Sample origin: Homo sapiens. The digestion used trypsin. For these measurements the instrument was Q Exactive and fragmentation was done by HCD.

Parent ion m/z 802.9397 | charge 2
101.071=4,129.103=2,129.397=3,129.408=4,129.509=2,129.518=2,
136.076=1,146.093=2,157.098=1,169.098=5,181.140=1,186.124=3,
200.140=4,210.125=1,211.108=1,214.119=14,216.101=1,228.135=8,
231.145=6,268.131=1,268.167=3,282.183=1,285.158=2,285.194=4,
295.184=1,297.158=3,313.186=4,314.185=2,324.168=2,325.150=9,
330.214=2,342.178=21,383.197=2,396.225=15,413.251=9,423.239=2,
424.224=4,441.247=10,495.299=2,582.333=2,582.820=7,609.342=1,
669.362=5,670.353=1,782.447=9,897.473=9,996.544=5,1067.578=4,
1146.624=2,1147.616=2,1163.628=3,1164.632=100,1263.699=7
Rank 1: GGVQVPAVDISSSLGGR[Label:13C(6)]
Reliability: very strong, 99%
Modified residues: a heavy SILAC label on R17 | Elemental formula: C61[13C]6H115N21O24 | Cleavages seen: 12 of 16 | Protein: Neuroblast differentiation-associated protein AHNAK (AHNAK, Q09666) | Location: 271-287 | Measured neutral mass: 1603.865 Da | Order not fixed by the main ion series: G1-V3, S13-L14
Explained peaks:
101.07  imm Q
129.10  GV-CO internal
157.10  GV internal
169.10  PA internal
181.14  y1
186.12  a3
200.14  VQ-CO internal
214.12  b3
228.14  VQ internal
268.17  VPA internal
285.16  GVQ internal
295.18  y3
314.19  a4
324.17  b4-H2O
325.15  b4-NH3
342.18  b4
396.23  QVPA internal
413.25  a5
423.24  b5-H2O
424.22  b5-NH3
441.25  b5
495.30  y5
582.33  y6
582.82  y12++
609.34  b7
669.36  y7
782.45  y8
897.47  y9
996.54  y10
1067.58  y11
1146.62  y12-H2O
1147.62  y12-NH3
1164.63  y12
1263.70  y13